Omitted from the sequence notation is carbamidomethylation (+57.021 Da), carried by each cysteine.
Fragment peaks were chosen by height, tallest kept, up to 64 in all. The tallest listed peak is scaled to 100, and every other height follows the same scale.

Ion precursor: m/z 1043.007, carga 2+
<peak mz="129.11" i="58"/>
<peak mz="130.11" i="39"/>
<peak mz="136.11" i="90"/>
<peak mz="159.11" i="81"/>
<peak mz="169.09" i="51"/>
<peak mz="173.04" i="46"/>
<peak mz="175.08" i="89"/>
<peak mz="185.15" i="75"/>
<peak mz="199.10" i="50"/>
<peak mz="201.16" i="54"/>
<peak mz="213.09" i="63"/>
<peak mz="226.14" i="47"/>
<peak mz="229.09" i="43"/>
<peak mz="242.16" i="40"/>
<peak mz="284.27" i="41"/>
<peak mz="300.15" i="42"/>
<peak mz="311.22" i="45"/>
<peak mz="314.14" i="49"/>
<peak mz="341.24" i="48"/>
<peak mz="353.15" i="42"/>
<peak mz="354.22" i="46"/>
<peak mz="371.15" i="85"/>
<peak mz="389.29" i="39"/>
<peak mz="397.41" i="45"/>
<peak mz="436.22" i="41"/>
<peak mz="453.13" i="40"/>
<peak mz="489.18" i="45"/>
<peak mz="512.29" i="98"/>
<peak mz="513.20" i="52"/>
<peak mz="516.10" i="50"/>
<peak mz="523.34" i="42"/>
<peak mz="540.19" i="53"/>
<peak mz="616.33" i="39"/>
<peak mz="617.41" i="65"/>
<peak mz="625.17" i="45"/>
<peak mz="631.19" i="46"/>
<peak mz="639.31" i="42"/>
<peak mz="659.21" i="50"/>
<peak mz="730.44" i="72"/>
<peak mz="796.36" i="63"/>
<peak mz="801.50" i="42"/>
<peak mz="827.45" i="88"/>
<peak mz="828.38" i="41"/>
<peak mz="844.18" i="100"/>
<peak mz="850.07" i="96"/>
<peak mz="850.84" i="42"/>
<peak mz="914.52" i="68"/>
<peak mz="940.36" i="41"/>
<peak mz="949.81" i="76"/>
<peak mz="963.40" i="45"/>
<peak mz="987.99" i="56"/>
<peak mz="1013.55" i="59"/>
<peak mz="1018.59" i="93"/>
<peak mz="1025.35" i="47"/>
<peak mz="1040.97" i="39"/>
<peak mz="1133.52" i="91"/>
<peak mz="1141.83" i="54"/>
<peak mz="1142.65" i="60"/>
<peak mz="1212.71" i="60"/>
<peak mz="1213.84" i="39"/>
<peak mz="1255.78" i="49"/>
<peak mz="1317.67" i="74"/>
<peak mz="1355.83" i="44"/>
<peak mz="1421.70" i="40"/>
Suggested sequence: WPGAQVEALDSSPEMVAAAR, probability 99%
Elemental formula: C90H141N25O30S
Calculated mass: 2083.9997 Da
Backbone bonds with an ion: 8 of 19
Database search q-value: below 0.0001
Source protein: Trans-aconitate 2-methyltransferase (tam, I7G3M9)
Protein positions: 51-70
Organism: Mycolicibacterium smegmatis
Residues the ladder does not order: W1-P2, A4-Q5, A8-L9, S11-A19
Fragment assignments:
y1 175.08
b2 284.27
b3 341.24
b5 540.19
b6 639.31
y10 1018.59
y11 1133.52
y13 1317.67

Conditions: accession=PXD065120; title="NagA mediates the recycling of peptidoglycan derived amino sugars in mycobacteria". Origin (species): Mycolicibacterium smegmatis. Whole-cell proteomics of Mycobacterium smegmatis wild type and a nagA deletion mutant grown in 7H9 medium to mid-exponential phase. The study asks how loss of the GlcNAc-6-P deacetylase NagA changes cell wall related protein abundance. The sample: material: whole cells; medium: Middlebrook 7H9; time: mid-exponential phase (OD600 0.8); genotype: nagA deletion mutant. The peptides come from proteins digested with trypsin. The data come from Orbitrap Fusion. Fragment m/z values are accurate only to about 0.5.